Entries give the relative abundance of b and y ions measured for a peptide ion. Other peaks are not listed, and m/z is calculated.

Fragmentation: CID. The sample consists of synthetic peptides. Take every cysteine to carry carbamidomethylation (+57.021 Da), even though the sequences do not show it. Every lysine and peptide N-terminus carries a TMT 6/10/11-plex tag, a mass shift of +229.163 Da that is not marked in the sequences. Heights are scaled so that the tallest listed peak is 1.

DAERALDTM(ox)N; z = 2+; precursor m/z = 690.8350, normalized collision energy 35
* 345.197 0.08 b1
* 443.253 0.04 b6²⁺
* 500.767 1.00 b7²⁺
* 545.277 0.08 b3
* 551.291 0.04 b8²⁺
* 609.255 0.04 y5
* 624.808 0.12 b9²⁺
* 1000.526 0.08 b7

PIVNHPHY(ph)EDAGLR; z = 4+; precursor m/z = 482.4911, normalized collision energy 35
* 175.119 0.08 y1
* 208.634 0.02 y4²⁺
* 266.148 0.03 y5²⁺
* 288.203 0.06 y2
* 327.223 0.06 b1
* 330.669 0.01 y6²⁺
* 342.201 0.07 b7³⁺
* 345.224 0.51 y3
* 347.478 0.02 y8³⁺
* 379.829 0.01 y9³⁺
* 395.742 0.28 b5²⁺
* 416.262 0.37 y4
* 423.211 0.12 b8³⁺
* 425.515 0.15 y10³⁺
* 440.307 0.30 b2
* 444.269 0.05 b6²⁺
* 452.184 0.21 y7²⁺
* 463.530 0.24 y11³⁺
* 466.225 0.38 b9³⁺
* 496.552 0.03 y12³⁺
* 504.568 1.00 b10³⁺
* 512.798 0.18 b7²⁺
* 520.714 0.06 y8²⁺
* 528.247 0.13 b11³⁺
* 531.289 0.26 y5
* 534.247 0.02 y13³⁺
* 539.375 0.14 b3
* 547.254 0.07 b12³⁺
* 569.240 0.94 y9²⁺
* 584.948 0.02 b13³⁺
* 634.313 0.06 b8²⁺
* 637.769 0.06 y10²⁺
* 653.418 0.30 b4
* 660.331 0.07 y6
* 694.791 0.22 y11²⁺
* 698.834 0.10 b9²⁺
* 744.325 0.04 y12²⁺
* 756.348 0.24 b10²⁺
* 790.477 0.03 b5
* 791.866 0.04 b11²⁺
* 820.377 0.06 b12²⁺
* 903.361 0.05 y7
* 1040.420 0.02 y8
* 1137.472 0.01 y9

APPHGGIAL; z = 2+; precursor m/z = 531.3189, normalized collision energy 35
* 301.207 0.03 b1
* 316.223 0.05 y3
* 345.200 0.06 b5²⁺
* 373.245 0.01 y4
* 373.711 0.43 b6²⁺
* 398.260 0.01 b2
* 430.266 0.90 y5
* 465.772 1.00 b8²⁺
* 495.313 0.01 b3
* 632.372 0.15 b4
* 689.393 0.02 b5
* 761.430 0.03 y8

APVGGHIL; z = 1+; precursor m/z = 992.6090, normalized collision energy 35
* 301.207 0.04 b1
* 382.245 0.02 y3
* 398.260 0.02 b2
* 439.266 0.01 y4
* 496.288 0.06 y5
* 497.328 0.12 b3
* 554.350 0.08 b4
* 595.356 0.01 y6
* 611.371 0.15 b5
* 692.409 0.95 y7
* 748.430 0.85 b6
* 861.514 1.00 b7

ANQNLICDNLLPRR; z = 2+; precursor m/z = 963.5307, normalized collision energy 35
* 415.250 0.03 b2
* 428.273 0.03 y3
* 543.309 0.03 b3
* 654.441 0.03 y5
* 657.352 0.09 b4
* 692.380 0.03 y11²⁺
* 768.484 0.61 y6
* 770.436 0.09 b5
* 813.431 0.05 y13²⁺
* 876.475 0.24 b13²⁺
* 883.520 0.17 b6
* 1043.542 0.05 y8
* 1156.625 0.01 y9
* 1158.578 1.00 b8
* 1269.710 0.03 y10
* 1272.620 0.05 b9
* 1385.704 0.05 b10
* 1498.789 0.15 b11
* 1751.942 0.27 b13

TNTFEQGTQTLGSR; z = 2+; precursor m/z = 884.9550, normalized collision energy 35
* 319.172 0.06 y3
* 331.218 0.13 b1
* 432.257 0.10 y4
* 445.261 0.17 b2
* 474.249 0.01 y9²⁺
* 533.304 0.12 y5
* 546.308 0.27 b3
* 661.363 0.12 y6
* 662.828 0.03 y12²⁺
* 693.377 0.38 b4
* 762.410 0.10 y7
* 819.432 0.50 y8
* 822.419 1.00 b5
* 947.490 0.69 y9
* 950.478 0.51 b6
* 1007.500 0.17 b7
* 1076.533 0.41 y10
* 1108.547 0.23 b8
* 1223.601 0.40 y11
* 1236.606 0.21 b9
* 1324.649 0.26 y12
* 1337.653 0.14 b10
* 1438.692 0.36 y13
* 1450.738 0.12 b11
* 1507.759 0.04 b12
* 1594.791 0.17 b13

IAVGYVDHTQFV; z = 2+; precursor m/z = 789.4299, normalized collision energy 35
* 343.254 0.04 b1
* 393.213 0.02 y3
* 414.291 0.04 b2
* 494.261 0.02 y4
* 513.360 0.05 b3
* 542.803 0.12 b8²⁺
* 570.381 0.05 b4
* 593.327 0.20 b9²⁺
* 631.320 0.08 y5
* 657.356 0.46 b10²⁺
* 730.890 1.00 b11²⁺
* 733.445 0.09 b5
* 746.347 0.06 y6
* 832.513 0.11 b6
* 845.415 0.02 y7
* 947.540 0.22 b7
* 1065.500 0.03 y9
* 1084.599 0.11 b8
* 1164.568 0.02 y10
* 1185.646 0.09 b9
* 1235.605 0.04 y11

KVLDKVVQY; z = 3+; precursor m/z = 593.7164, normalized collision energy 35
* 294.218 0.06 b1²⁺
* 310.140 0.01 y2
* 343.752 0.08 b2²⁺
* 400.294 0.08 b3²⁺
* 409.208 0.05 y3
* 433.271 0.13 y5²⁺
* 457.807 1.00 b4²⁺
* 490.784 0.72 y6²⁺
* 636.436 0.08 b5²⁺
* 685.971 0.19 b6²⁺
* 686.497 0.13 b2
* 735.505 0.24 b7²⁺
* 799.581 0.11 b3
* 865.534 0.18 y5
* 914.608 0.04 b4
* 980.561 0.04 y6
* 1093.646 0.03 y7
* 1192.714 0.01 y8

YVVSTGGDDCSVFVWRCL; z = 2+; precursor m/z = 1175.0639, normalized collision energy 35
* 393.234 0.40 b1
* 448.234 0.04 y3
* 492.302 0.57 b2
* 591.370 0.54 b3
* 613.794 0.05 y9²⁺
* 634.313 0.27 y4
* 671.308 0.05 y10²⁺
* 678.402 0.20 b4
* 733.381 0.19 y5
* 757.332 0.03 y12²⁺
* 779.450 0.15 b5
* 836.472 0.10 b6
* 880.450 0.40 y6
* 893.493 0.17 b7
* 929.417 0.15 y16²⁺
* 978.951 0.12 y17²⁺
* 979.518 0.19 y7
* 1008.520 0.80 b8
* 1029.501 0.47 b16²⁺
* 1066.550 0.18 y8
* 1109.517 0.81 b17²⁺
* 1123.547 0.99 b9
* 1226.581 1.00 y9
* 1283.578 0.06 b10
* 1341.608 0.75 y10
* 1370.610 0.10 b11
* 1456.635 0.09 y11
* 1469.678 0.18 b12
* 1513.656 0.18 y12
* 1570.678 0.29 y13
* 1616.746 0.15 b13
* 1671.725 0.17 y14
* 1715.815 0.16 b14
* 1758.757 0.40 y15
* 1857.826 0.30 y16
* 1901.894 0.04 b15
* 1956.894 0.12 y17

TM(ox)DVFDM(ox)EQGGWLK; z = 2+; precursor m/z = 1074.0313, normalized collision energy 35
* 376.276 0.33 y1
* 489.360 0.17 y2
* 593.280 0.33 b3
* 789.482 0.33 y5
* 917.541 0.33 y6
* 954.444 1.00 b6
* 1193.619 0.83 y8
* 1554.782 0.33 y11